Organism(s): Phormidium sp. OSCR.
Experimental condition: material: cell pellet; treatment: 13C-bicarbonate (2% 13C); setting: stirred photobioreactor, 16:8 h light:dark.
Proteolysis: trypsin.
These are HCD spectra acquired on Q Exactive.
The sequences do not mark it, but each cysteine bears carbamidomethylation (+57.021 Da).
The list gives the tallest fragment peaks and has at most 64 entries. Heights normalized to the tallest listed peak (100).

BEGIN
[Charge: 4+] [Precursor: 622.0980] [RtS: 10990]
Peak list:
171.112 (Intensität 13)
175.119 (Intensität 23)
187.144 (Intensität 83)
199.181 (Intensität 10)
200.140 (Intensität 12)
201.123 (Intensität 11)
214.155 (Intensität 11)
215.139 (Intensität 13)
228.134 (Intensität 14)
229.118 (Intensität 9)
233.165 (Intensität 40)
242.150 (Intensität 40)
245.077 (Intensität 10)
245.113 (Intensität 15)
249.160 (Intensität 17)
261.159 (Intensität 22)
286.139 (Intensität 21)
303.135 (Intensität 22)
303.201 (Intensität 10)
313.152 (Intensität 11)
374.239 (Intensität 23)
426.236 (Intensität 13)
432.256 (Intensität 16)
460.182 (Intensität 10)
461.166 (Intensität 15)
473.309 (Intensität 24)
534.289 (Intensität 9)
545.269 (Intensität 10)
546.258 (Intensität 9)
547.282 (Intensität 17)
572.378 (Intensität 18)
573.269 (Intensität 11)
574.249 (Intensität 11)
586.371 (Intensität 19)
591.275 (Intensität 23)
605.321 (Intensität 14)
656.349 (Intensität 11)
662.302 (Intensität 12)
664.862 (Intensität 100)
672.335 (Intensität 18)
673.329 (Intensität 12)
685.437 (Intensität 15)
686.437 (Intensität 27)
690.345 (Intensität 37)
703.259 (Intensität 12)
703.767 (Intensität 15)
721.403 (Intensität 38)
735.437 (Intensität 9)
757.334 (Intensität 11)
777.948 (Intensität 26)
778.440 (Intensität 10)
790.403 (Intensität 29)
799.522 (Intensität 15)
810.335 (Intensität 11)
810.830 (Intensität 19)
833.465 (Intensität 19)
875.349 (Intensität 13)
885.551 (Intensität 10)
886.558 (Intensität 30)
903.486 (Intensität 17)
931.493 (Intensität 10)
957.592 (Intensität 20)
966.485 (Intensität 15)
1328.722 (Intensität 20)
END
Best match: QYADIVIQILPTNLIKDDKER
Posterior probability: 0.99
Formula: C111H185N29O35
Share of listed intensity explained: 40%
Bonds covered: 11 of 20
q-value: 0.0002
Residues whose order the peaks leave open: Q1-I5, I7-Q8, P11-L14, K19-E20
Ion assignments: y1+ 175.119, internal PTN 313.152, internal LPTN 426.236, y3+ 432.256, b4-H2O+ 460.182, b4-NH3+ 461.166, y4+ 547.282, b5-H2O+ 573.269, b5-NH3+ 574.249, b5+ 591.275, y11-NH3++ 656.349, y5+ 662.302, y11++ 664.862, b6-H2O+ 672.335, b6+ 690.345, y12++ 721.403, y13++ 777.948, y6+ 790.403, y14-NH3++ 833.465, y7+ 903.486, b8+ 931.493, y11+ 1328.722